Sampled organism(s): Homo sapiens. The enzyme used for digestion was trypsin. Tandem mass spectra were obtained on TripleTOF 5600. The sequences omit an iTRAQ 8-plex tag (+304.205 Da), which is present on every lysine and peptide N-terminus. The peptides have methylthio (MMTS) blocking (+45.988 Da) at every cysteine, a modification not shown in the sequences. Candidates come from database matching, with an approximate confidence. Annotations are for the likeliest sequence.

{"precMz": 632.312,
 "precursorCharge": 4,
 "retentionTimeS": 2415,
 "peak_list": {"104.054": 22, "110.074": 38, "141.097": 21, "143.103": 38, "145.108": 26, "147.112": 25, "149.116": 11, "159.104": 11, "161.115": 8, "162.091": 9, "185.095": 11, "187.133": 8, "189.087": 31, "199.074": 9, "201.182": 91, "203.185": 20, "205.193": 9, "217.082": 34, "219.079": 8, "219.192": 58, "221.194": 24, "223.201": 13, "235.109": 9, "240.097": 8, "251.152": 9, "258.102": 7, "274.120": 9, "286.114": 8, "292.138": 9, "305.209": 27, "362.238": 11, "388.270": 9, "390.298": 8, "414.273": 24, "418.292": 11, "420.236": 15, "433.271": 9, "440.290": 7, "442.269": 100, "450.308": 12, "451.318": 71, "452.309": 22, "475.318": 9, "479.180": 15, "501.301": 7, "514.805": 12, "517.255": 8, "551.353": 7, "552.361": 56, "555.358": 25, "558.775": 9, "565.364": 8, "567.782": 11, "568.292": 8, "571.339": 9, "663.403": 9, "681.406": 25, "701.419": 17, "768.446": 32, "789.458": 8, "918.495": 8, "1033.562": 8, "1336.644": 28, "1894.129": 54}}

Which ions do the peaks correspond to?
y1 +K = 451.32; y2 +T = 552.36; y3 +E = 681.41; y4 +S = 768.45; b1 +H = 442.27; b2 +I = 555.36; b4 +FS = 789.46; b5 +E = 918.50; b7²⁺ +DT = 567.78; b9 +SD = 1336.64; y3-H2O = 663.40; b7-H2O²⁺ = 558.78; a1 = 414.27; internal-FSED = 479.18; imm M = 104.05; imm H = 110.07

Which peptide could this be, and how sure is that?
HIFSEDTSDFSGMSETK
Confidence: confident, 99%

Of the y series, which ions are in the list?
y1, y2, y3 and y4.

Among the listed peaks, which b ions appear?
b1, b2, b4, b5, b7 and b9.